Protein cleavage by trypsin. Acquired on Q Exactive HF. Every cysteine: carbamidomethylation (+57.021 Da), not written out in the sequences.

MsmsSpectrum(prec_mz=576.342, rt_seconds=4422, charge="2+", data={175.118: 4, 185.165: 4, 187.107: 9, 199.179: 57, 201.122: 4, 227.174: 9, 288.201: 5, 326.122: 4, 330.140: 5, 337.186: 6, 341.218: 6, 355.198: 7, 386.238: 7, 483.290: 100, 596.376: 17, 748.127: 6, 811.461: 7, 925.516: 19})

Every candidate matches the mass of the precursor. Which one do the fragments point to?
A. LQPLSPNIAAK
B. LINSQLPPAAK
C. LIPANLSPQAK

B.

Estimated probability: 99%
Matched peaks: a2 199.179 | y2-NH3 201.122 | b2 227.174 | internal-NSQ 330.140 | internal-PPAA 337.186 | b3 341.218 | y4 386.238 | y5 483.290 | y6 596.376 | y8 811.461 | y9 925.516